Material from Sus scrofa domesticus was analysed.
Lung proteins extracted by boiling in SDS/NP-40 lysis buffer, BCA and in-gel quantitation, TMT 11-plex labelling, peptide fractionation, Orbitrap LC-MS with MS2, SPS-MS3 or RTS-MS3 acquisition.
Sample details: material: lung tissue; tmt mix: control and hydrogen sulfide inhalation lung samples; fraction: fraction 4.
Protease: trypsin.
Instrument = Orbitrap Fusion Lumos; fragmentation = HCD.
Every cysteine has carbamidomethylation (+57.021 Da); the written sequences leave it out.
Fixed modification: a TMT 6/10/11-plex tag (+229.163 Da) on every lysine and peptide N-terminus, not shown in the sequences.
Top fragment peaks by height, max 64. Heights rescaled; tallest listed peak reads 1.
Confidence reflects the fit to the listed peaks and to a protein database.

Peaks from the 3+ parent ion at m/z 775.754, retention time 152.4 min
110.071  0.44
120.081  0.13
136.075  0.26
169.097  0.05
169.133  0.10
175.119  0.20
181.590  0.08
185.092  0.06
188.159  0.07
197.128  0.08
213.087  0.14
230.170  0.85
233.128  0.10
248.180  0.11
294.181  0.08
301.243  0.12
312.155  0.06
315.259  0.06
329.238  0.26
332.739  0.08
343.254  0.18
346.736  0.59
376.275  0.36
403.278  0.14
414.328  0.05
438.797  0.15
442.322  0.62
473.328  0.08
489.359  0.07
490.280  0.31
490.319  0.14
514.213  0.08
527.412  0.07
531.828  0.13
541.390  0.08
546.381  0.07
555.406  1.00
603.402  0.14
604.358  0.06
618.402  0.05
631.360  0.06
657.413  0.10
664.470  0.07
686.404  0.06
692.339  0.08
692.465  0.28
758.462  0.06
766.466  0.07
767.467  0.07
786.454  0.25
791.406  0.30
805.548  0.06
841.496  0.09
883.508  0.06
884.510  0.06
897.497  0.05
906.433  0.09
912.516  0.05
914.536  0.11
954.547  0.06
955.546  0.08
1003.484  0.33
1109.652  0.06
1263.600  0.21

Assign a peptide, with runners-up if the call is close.
VLLHLAADPYPDVSDLAMR
Est. probability: 0.99
Runners-up: none

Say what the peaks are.
175.119: y1, 490.280: y4, 692.339: y6, 791.406: y7, 906.433: y8, 1003.484: y9, 1263.600: y11, 329.238: b1, 442.322: b2, 555.406: b3, 692.465: b4, 346.736: b4++, 805.548: b5, 403.278: b5++, 438.797: b6++, 531.828: b8++, 301.243: a1, 414.328: a2, 527.412: a3, 664.470: a4, 185.092: DP-CO internal, 213.087: DP internal, 312.155: PDV internal, 514.213: PDVSD internal, 110.071: H immonium, 136.075: Y immonium, 230.170: cleaved tag
Probable co-eluting peptide: IVSQEPAYPPVFYLNK, charge 3, m/z 775.11; its peaks: 376.275: y1, 490.319: y2, 603.402: y3, 657.413: b4, 766.466: y4, 786.454: b5, 883.508: b6, 954.547: b7, 1109.652: y7